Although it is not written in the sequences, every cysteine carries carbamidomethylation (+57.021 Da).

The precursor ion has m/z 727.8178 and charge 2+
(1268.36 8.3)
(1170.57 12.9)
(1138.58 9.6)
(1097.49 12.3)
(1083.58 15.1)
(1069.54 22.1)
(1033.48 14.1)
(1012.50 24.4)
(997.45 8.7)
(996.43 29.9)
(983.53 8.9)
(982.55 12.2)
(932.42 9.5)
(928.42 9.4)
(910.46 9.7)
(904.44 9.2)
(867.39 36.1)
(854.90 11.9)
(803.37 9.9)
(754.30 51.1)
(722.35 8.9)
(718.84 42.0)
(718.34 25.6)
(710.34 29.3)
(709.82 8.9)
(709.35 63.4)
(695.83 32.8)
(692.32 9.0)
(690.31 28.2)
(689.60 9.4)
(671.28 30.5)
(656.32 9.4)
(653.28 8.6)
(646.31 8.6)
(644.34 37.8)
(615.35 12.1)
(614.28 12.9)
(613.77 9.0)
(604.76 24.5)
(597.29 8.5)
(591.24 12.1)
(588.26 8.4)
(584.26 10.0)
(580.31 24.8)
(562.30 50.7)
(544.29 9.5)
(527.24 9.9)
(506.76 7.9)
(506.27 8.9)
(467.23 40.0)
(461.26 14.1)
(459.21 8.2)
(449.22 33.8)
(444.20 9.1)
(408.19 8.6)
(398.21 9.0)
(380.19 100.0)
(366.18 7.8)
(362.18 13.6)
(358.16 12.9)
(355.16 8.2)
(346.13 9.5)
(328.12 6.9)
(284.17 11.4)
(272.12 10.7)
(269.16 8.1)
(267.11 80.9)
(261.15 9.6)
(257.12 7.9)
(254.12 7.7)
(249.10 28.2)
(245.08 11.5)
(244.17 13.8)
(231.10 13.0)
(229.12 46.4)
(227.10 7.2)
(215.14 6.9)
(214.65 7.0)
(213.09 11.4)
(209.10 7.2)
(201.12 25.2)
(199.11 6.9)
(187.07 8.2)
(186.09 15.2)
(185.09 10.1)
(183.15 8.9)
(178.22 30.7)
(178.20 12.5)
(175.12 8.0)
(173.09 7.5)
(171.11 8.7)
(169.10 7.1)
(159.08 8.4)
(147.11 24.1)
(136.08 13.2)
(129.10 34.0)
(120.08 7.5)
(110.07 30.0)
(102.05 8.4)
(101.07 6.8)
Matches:
1) LDETELYM[Oxidation]CHK | 99%
Modified residues: oxidation on M8
Precursor error: -0.5 ppm
Intensity explained: 33%
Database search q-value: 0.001
Observed mass: 1453.621 Da
Order taken from the database: none
Annotation:
102.05,immonium E
110.07,immonium H
129.10,y1-H2O
136.08,immonium Y
147.11,y1
201.12,a2
229.12,b2
284.17,y2
328.12,int(DET-H2O)
346.13,int(DET)
358.16,b3
444.20,y3
459.21,b4
527.24,y4-CH4SO
588.26,b5
591.24,y4
604.76,y9-H2O++
613.77,y9++
614.28,y9++ M+1
671.28,y10++
690.31,y5-CH4SO
695.83,p-CH4SO++
754.30,y5
867.39,y6
932.42,y7-CH4SO
996.43,y7
997.45,y7 M+1
1033.48,y8-CH4SO
1097.49,y8

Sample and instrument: Sample conditions: run type: standard; material: synthetic tryptic peptide pool. Spectra from Orbitrap Fusion ETD, fragmentation method HCD. The sample consists of synthetic peptides.